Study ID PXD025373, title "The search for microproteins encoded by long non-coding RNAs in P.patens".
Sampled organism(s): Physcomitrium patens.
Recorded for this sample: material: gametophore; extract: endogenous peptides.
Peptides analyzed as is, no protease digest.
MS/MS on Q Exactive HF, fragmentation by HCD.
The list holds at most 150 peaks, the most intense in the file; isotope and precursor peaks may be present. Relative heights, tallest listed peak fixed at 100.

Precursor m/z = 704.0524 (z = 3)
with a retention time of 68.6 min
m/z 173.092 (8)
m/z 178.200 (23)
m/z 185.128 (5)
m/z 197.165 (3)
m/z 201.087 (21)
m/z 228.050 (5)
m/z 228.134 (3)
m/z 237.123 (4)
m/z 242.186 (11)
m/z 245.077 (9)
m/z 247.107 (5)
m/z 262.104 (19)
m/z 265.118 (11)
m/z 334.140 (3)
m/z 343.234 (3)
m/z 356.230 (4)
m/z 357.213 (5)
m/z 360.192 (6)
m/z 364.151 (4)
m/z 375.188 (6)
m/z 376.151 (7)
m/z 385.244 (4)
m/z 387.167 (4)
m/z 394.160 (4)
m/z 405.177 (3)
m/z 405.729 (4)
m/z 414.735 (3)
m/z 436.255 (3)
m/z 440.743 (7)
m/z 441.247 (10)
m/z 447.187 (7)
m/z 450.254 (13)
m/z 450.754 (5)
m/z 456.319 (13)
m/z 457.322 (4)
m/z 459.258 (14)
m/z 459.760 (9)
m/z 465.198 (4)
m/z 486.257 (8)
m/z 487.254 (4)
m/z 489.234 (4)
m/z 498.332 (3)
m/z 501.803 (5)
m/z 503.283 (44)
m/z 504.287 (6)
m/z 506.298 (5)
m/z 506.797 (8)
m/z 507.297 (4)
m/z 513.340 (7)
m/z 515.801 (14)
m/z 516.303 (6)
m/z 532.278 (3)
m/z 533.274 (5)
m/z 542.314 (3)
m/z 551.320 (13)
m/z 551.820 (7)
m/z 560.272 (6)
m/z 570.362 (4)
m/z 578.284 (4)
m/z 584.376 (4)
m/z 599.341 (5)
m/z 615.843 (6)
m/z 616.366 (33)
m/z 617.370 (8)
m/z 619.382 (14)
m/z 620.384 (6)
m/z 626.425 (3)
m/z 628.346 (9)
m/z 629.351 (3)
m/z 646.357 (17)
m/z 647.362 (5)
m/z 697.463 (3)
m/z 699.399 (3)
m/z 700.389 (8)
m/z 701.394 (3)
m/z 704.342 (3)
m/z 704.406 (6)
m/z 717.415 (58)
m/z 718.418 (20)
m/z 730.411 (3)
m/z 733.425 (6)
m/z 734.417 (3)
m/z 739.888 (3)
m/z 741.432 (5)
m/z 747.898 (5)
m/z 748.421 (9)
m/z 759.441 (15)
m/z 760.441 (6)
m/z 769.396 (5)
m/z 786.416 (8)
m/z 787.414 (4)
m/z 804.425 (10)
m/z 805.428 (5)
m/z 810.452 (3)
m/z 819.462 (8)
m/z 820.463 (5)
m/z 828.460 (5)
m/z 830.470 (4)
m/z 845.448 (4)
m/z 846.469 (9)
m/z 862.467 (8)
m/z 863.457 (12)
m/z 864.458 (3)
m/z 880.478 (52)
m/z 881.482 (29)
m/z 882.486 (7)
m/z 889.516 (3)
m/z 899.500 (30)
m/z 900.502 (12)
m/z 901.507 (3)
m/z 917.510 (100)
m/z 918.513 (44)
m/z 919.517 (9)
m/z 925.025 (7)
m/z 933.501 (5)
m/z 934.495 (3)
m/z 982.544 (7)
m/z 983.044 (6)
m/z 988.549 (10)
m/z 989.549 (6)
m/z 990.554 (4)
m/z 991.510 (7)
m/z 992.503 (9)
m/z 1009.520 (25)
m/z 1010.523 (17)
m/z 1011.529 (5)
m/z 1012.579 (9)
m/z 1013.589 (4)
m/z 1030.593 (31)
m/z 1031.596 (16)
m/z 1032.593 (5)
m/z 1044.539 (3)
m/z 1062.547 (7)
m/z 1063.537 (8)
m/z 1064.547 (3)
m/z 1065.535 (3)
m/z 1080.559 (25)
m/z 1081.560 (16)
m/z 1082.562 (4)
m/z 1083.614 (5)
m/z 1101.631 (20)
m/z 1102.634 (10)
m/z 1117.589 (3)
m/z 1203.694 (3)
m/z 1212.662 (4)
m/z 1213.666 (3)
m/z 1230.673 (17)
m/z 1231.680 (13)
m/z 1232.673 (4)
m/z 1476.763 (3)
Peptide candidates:
* EGFAKIISAIAEYTIKINE: 99%
Matched intensity: 81%
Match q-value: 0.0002
Protein match: Uncharacterized protein (LOC112291799, A0A2K1JIX3)
Stretches of unproven order: E1-F3, N18-E19
Explained peaks: y(2) (262.104); y(3) (375.188); y(4) (503.283); y(5) (616.366); y(6) (717.415); y(7) (880.478); y(7)²⁺ (440.743); y(8) (1009.520); y(9) (1080.559); b(3) (334.140); b(4) (405.177); b(5) (533.274); b(6) (646.357); b(7) (759.441); b(8) (846.469); b(9) (917.510); b(9)²⁺ (459.258); b(10) (1030.593); b(10)²⁺ (515.801); b(11) (1101.631); b(11)²⁺ (551.320); b(12) (1230.673); b(12)²⁺ (615.843); b(14)²⁺ (747.898); b(17)²⁺ (925.025); y(2)-NH3 (245.077); y(4)-NH3 (486.257); y(5)-NH3 (599.341); y(6)-H2O (699.399); y(6)-NH3 (700.389); y(7)-H2O (862.467); y(7)-NH3 (863.457); y(8)-H2O (991.510); y(8)-NH3 (992.503); y(9)-H2O (1062.547); y(9)-NH3 (1063.537); y(18)-NH3²⁺ (982.544); b(4)-H2O (387.167); b(6)-H2O (628.346); b(7)-H2O (741.432); b(8)-H2O (828.460); b(8)-H2O²⁺ (414.735); b(9)-H2O (899.500); b(9)-H2O²⁺ (450.254); b(10)-H2O (1012.579); b(10)-H2O²⁺ (506.797); b(11)-H2O (1083.614); b(11)-H2O²⁺ (542.314); b(12)-H2O (1212.662); b(14)-H2O (1476.763); a(9) (889.516); int(AE-CO) (173.092); int(AI) (185.128); int(AE) (201.087); int(IN) (228.134); int(YT-CO) (237.123); int(KI) (242.186); int(YT-H2O) (247.107); int(YT) (265.118); int(TIK) (343.234); int(KIN) (356.230); int(AEY) (364.151); int(EYT-H2O) (376.151); int(IISA) (385.244); int(EYT) (394.160); int(TIKI) (456.319); int(AEYT) (465.198); int(YTIK) (506.298); b(9)-H2O²⁺+i (450.754); int(TIKI)+i (457.322); b(9)²⁺+i (459.760); y(4)+i (504.287); b(10)-H2O²⁺+i (507.297); b(10)²⁺+i (516.303); b(11)²⁺+i (551.820); y(5)+i (617.370); b(6)-H2O+i (629.351); b(6)+i (647.362); y(6)-NH3+i (701.394); y(6)+i (718.418); b(7)+i (760.441); y(7)-NH3+i (864.458); y(7)+i (881.482); y(7)+2i (882.486); b(9)-H2O+i (900.502); b(9)-H2O+2i (901.507); b(9)+i (918.513); b(9)+2i (919.517); y(18)-NH3²⁺+i (983.044); y(8)+i (1010.523); y(8)+2i (1011.529); b(10)-H2O+i (1013.589); b(10)+i (1031.596); b(10)+2i (1032.593); y(9)-NH3+i (1064.547); y(9)+i (1081.560); y(9)+2i (1082.562); b(11)+i (1102.634); b(12)-H2O+i (1213.666); b(12)+i (1231.680); b(12)+2i (1232.673)